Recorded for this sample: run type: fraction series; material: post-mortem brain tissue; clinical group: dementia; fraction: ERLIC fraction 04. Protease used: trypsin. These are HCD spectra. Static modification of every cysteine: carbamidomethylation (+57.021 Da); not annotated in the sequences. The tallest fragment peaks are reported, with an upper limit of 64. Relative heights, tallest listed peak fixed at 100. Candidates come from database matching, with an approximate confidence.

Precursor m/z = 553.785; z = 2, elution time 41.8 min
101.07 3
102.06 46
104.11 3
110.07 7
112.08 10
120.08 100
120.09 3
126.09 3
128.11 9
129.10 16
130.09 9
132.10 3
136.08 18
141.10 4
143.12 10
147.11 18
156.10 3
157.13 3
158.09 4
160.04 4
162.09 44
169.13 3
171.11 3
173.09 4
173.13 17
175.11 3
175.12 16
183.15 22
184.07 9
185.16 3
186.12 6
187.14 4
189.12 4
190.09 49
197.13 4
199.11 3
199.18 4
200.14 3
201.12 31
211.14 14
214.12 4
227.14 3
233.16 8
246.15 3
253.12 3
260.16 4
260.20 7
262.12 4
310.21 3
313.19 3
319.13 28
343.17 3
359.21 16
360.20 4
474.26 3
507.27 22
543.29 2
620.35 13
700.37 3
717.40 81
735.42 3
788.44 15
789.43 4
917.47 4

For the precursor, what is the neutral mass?
1105.555 Da; that is (m/z − 1.00728) times 2.

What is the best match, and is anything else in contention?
{"(+42.01)-FEAPLFNAR": "99%"}

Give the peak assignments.
102.06 = Imm-E | 120.08 = Imm-F | 158.09 = y1-17 | 162.09 = a1 | 175.12 = y1 | 183.15 = int PL-28 | 190.09 = b1 | 211.14 = int PL | 246.15 = y2 | 262.12 = int FN | 319.13 = b2 | 359.21 = y6^2+ | 360.20 = y3 | 507.27 = y4 | 543.29 = int PLFNA | 620.35 = y5 | 700.37 = y6-17 | 717.40 = y6 | 788.44 = y7 | 917.47 = y8

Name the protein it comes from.
NADH-ubiquinone oxidoreductase 75 kDa subunit, mitochondrial (NDUFS1, P28331), residues 409 to 417.

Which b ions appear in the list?
b1 and b2.